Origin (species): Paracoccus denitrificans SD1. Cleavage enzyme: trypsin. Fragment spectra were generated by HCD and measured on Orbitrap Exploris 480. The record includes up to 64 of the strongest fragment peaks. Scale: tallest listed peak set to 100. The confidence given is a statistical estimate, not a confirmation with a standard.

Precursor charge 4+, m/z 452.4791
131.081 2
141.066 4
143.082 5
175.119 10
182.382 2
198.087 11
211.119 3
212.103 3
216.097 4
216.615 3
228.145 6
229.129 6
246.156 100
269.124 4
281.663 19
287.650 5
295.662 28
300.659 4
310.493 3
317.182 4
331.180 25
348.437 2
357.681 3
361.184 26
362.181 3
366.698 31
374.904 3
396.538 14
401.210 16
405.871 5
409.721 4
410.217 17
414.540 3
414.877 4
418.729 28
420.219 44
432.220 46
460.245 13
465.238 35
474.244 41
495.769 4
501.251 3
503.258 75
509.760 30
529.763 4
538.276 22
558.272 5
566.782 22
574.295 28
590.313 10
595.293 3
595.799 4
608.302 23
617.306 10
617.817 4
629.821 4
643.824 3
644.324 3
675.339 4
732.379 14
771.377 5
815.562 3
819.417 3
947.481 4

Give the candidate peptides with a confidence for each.
ARPAGHAASQAGGTAAADAR
Certainty: very high

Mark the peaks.
175.119 is y1 +R | 246.156 is y2 +A | 361.184 is y3 +D | 432.220 is y4 +A | 216.615 is y4++ | 503.258 is y5 +A | 574.295 is y6 +A | 287.650 is y6++ | 675.339 is y7 +T | 228.145 is b2 +AR | 590.313 is b6 | 295.662 is b6++ | 331.180 is b7++ +A | 732.379 is b8 +A | 366.698 is b8++ | 819.417 is b9 +S | 410.217 is b9++ | 947.481 is b10 +Q | 474.244 is b10++ | 509.760 is b11++ +A | 538.276 is b12++ +G | 566.782 is b13++ +G | 617.306 is b14++ +T | 229.129 is y2-NH3 | 357.681 is y8-H2O++ | 771.377 is y9-H2O | 211.119 is b2-NH3 | 644.324 is b7-NH3 | 401.210 is b9-H2O++ | 465.238 is b10-H2O++ | 501.251 is b11-NH3++ | 529.763 is b12-NH3++ | 558.272 is b13-NH3++ | 608.302 is b14-H2O++ | 643.824 is b15-H2O++ | 143.082 is AA internal | 198.087 is SQ-H2O internal | 216.097 is SQ internal